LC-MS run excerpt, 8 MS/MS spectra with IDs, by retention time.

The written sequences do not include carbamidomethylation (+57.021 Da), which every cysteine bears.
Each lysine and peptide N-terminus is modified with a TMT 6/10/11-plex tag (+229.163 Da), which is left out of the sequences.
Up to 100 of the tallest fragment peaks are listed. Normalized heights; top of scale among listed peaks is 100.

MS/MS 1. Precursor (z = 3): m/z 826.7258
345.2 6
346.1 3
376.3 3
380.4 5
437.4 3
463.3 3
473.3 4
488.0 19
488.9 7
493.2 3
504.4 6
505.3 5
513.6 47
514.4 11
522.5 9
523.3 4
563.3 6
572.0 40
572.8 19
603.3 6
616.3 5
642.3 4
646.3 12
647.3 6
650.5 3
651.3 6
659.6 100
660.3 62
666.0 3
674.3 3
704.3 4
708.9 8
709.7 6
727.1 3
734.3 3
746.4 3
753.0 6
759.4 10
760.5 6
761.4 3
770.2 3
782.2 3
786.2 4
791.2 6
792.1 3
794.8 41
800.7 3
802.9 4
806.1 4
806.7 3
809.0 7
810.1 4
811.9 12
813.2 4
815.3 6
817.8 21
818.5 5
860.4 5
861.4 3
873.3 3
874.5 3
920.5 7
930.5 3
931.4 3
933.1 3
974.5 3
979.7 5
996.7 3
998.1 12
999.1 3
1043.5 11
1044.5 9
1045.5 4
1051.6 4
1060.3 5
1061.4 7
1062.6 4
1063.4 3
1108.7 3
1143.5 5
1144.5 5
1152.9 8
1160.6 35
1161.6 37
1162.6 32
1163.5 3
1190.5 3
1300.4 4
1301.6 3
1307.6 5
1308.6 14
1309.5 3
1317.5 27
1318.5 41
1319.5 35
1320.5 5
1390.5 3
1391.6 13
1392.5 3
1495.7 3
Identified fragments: y5 = 616.3, y7 = 860.4, y11 = 1317.5, y11++ = 659.6, y12++ = 708.9, y14++ = 802.9, b1 = 345.2, b4 = 646.3, b5 = 759.4, b7 = 974.5, b8 = 1061.4, b9 = 1160.6, b8-H2O = 1043.5, y4 or b7++ = 488.0, b4 M+1 = 647.3, b5 M+1 = 760.5, y7 M+1 = 861.4, b8 M+1 = 1062.6
Assignment: DIGMLNTSVPNDMDEQQNAR isolated at M+1, 0.98

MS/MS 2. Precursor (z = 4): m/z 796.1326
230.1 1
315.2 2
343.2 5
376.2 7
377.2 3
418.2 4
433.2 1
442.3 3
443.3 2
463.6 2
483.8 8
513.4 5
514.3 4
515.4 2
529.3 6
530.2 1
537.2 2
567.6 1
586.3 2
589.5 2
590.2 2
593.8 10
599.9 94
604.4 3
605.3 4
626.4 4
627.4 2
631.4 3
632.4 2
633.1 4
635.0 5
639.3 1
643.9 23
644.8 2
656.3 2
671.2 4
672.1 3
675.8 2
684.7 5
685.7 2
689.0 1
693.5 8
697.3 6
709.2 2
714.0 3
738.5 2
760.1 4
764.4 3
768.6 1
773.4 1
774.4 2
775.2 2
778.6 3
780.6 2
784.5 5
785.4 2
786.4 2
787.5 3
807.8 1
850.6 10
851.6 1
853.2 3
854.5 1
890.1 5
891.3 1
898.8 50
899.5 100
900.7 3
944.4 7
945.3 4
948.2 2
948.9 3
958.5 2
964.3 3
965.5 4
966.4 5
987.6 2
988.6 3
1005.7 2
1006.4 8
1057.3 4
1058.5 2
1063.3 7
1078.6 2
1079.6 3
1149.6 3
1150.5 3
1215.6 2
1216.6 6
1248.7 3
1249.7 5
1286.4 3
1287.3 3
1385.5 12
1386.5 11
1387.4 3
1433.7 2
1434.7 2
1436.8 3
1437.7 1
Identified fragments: y1 = 376.2, y6 = 899.5, y12++ = 850.6, y13++ = 898.8, y13+++ = 599.9, y15++ = 1006.4, b2 = 537.2, b3 = 697.3, b5 = 944.4, b6 = 1057.3, b8 = 1286.4, b8++ = 643.9, b9 = 1385.5, b9++ = 693.5, y13-H2O+++ = 593.8, b5 M+1 = 945.3, b6 M+1 = 1058.5, b9 M+1 = 1386.5
Assignment: CFCSCINDVPPQYFQHLDHTGK, 0.99

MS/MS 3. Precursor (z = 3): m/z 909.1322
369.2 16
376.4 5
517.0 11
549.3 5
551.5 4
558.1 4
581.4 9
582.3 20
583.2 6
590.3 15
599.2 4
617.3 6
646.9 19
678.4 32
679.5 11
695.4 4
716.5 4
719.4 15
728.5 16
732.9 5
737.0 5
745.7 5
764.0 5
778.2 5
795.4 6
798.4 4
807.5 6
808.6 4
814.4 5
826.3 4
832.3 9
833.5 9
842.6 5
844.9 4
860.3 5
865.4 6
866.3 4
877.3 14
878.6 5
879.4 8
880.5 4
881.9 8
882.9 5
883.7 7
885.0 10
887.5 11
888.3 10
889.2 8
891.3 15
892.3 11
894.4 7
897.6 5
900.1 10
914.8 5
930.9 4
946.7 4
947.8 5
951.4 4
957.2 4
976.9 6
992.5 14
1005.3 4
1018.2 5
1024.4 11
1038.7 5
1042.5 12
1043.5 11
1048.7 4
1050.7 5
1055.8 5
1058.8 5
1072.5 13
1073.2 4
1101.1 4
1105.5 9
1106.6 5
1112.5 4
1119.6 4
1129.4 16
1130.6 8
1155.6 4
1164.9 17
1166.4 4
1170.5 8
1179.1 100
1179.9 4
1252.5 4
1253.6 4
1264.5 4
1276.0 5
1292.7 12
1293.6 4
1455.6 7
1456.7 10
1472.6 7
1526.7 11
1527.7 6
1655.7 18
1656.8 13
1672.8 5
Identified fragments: y3 = 369.2, y6 = 582.3, y7 = 719.4, y9 = 992.5, y10 = 1105.5, y14++ = 798.4, b3 = 549.3, b4 = 678.4, b8 = 1042.5, b12 = 1472.6, b12++ = 737.0, b17++ = 1072.5, b12-NH3 = 1455.6, y8 or b6 = 832.3, y19++ or b8-H2O = 1024.4, b19++ or b9 = 1129.4, y6 M+1 = 583.2, y10 M+1 = 1106.6
Assignment: TFAEPGPISNNDFLCIHGGVPPR isolated at M+1, 0.95

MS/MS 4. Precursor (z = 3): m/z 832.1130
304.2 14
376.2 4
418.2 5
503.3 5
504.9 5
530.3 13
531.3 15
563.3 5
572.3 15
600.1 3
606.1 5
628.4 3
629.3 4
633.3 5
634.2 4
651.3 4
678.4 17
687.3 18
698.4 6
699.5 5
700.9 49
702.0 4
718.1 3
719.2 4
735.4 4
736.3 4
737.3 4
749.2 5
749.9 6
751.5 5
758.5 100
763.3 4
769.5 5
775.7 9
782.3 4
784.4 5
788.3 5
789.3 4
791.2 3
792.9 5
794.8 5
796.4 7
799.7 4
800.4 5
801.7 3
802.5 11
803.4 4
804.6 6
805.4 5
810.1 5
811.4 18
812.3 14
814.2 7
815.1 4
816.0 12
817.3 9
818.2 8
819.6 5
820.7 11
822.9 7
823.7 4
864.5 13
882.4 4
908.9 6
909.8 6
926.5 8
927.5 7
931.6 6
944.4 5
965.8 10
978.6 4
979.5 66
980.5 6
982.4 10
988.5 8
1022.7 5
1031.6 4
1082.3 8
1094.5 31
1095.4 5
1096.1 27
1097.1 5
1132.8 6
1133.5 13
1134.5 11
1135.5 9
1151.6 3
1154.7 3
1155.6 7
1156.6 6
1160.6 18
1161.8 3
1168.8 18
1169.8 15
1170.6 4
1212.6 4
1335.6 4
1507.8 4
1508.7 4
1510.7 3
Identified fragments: y2 = 304.2, y5 = 633.3, y8 = 944.4, y10++ = 700.9, y11++ = 758.5, y12++ = 816.0, y14++ = 982.4, y16++ = 1082.3, b2 = 418.2, b3 = 531.3, b4 = 678.4, b5 = 864.5, b6 = 979.5, b7 = 1094.5, b9++ = 775.7, b12++ = 931.6, b14++ = 1031.6, b15++ = 1096.1, b16++ = 1160.6, y7-H2O = 811.4, a3 = 503.3, b6 M+1 = 980.5, b7 M+1 = 1095.4
Assignment: TSIFWN(deam)DVKDPVSIEER, 0.99

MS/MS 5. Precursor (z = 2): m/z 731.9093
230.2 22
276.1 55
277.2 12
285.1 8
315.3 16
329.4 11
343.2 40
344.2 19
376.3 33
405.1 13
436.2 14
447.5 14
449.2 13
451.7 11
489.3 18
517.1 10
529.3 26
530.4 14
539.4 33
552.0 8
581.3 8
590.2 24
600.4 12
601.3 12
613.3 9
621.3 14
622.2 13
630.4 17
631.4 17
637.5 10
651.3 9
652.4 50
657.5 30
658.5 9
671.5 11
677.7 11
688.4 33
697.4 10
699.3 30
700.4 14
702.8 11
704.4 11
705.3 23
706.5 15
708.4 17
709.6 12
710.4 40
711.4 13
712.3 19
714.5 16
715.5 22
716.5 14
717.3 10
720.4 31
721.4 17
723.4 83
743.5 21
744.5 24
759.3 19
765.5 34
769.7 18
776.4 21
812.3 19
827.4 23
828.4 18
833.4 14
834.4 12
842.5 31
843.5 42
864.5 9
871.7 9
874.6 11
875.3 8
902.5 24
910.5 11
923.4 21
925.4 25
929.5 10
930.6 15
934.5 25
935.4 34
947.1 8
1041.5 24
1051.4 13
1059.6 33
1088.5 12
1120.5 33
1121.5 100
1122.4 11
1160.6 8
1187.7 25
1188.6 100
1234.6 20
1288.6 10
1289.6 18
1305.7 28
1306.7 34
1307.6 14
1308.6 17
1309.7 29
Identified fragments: y2 = 276.1, y3 = 405.1, y5 = 621.3, y6 = 720.4, y7 = 833.4, y8 = 934.5, y9 = 1120.5, b1 = 343.2, b2 = 529.3, b3 = 630.4, b4 = 743.5, b5 = 842.5, b6 = 929.5, b8 = 1187.7, a1 = 315.3, a4 = 715.5, precursor-H2O++ = 723.4, y6 M+1 = 721.4
Assignment: LWTLVSEQ(deam)TR, 0.90

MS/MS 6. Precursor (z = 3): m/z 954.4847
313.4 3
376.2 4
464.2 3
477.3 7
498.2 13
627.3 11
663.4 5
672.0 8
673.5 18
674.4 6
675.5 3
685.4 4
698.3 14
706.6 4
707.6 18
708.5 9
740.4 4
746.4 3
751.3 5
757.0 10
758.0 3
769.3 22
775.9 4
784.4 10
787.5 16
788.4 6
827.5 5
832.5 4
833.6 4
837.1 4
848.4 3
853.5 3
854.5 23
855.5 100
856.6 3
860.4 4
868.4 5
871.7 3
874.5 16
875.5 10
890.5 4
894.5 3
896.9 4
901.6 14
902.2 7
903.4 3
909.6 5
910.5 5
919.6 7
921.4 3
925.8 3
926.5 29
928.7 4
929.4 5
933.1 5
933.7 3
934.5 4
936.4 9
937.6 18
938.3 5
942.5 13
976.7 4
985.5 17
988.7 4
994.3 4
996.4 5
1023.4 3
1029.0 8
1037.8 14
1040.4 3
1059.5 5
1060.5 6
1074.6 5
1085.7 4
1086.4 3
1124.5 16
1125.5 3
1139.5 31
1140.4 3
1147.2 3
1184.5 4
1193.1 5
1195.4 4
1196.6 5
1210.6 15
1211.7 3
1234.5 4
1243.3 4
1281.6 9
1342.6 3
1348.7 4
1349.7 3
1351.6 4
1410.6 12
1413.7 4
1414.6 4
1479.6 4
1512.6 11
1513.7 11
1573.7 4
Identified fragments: y1 = 376.2, y2 = 477.3, y4 = 673.5, y5 = 787.5, y6 = 874.5, y8 = 1074.6, y10 = 1348.7, y15++ = 919.6, b2 = 464.2, b5 = 746.4, b7 = 1023.4, b8 = 1124.5, b10 = 1342.6, b10++ = 672.0, b11 = 1413.7, b11++ = 707.6, b12 = 1512.6, b12++ = 757.0, b15++ = 937.6, b17++ = 1037.8, b11-H2O++ = 698.3, y4 M+1 = 674.4, y5 M+1 = 788.4, y6 M+1 = 875.5, b8 M+1 = 1125.5, y10 M+1 = 1349.7, b11 M+1 = 1414.6, b12 M+1 = 1513.7
Assignment: SFPNAYNTAM(ox)AVCNSISNPVTK isolated at M+1, 0.98

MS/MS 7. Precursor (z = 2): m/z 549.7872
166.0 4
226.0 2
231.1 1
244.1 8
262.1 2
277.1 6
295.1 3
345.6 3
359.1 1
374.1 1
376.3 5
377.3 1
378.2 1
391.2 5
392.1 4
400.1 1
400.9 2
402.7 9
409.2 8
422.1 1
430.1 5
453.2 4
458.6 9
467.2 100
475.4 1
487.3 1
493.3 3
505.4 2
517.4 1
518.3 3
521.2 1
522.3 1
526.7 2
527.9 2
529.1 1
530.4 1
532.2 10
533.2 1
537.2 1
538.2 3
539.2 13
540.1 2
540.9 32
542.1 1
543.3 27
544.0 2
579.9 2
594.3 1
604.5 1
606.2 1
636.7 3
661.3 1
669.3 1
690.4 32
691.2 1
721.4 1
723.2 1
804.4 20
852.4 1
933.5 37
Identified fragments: y1 = 166.0, y2 = 295.1, y3 = 409.2, b3 = 543.3, b4 = 690.4, b5 = 804.4, b6 = 933.5, y2-H2O = 277.1, y3-H2O = 391.2, y4-H2O = 538.2, y4-NH3 = 539.2, precursor-H2O++ = 540.9, y4-NH3 M+1 = 540.1
Assignment: EALFNEF, 0.99

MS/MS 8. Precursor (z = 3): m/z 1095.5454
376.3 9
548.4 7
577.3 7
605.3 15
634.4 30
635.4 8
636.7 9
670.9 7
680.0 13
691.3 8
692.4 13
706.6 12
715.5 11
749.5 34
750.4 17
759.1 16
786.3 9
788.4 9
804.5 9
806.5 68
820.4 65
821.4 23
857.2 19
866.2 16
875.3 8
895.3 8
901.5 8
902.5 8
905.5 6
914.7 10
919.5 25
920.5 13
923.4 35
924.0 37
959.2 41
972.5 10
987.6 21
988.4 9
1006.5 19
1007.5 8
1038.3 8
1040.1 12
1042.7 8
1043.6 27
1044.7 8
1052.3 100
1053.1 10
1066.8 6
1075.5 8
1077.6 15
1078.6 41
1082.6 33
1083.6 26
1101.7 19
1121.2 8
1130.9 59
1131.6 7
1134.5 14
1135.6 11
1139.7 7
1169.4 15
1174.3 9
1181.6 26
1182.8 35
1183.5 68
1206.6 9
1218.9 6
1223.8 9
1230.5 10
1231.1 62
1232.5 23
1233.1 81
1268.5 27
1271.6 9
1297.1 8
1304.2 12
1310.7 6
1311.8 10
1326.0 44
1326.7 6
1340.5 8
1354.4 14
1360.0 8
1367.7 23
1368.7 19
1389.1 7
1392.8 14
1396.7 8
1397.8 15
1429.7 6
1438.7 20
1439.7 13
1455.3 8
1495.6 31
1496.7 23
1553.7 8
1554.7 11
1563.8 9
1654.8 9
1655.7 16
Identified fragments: y1 = 376.3, y3 = 577.3, y4 = 634.4, y5 = 820.4, y6 = 919.5, y7 = 1082.6, y8 = 1181.6, y9 = 1310.7, y10 = 1367.7, y11 = 1438.7, y12 = 1553.7, y13 = 1654.8, y18++ = 1075.5, y23++ = 1297.1, b4 = 691.3, b5 = 804.5, b6 = 875.3, b9 = 1134.5, b10 = 1271.6, b11++ = 680.0, b12 = 1429.7, b12++ = 715.5, b13++ = 759.1, b15++ = 866.2, b16++ = 923.4, b17++ = 959.2, b18++ = 987.6, b19++ = 1052.3, b20++ = 1101.7, b21++ = 1183.5, b22++ = 1232.5, b23++ = 1326.0, b24++ = 1354.4, b25++ = 1397.8, y6-H2O = 901.5, b14-H2O++ = 806.5, b22-H2O++ = 1223.8, y4 M+1 = 635.4, y5 M+1 = 821.4, y6 M+1 = 920.5, y7 M+1 = 1083.6, b9 M+1 = 1135.6, y10 M+1 = 1368.7, y11 M+1 = 1439.7
Assignment: AMCVLAGSDHSASLTDAGEVYVWGSNK isolated at M+1, 0.99

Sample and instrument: The sample is from Homo sapiens. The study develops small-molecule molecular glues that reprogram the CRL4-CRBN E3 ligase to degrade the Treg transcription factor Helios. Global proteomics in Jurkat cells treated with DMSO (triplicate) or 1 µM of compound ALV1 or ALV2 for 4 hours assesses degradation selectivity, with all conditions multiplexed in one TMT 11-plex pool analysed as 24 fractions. Sample details: run type: fraction series; strain: Jurkat; material: cells; health: T-cell acute lymphoblastic leukemia cell line; time: 4 hours; tmt channels: vehicle (DMSO) x3, ALV1 1 µM, ALV2 1 µM; fraction: 5. The protease used was trypsin. MS/MS on Orbitrap Fusion Lumos, fragmentation by CID. Fragment masses are of low resolution, good to about 0.5 m/z.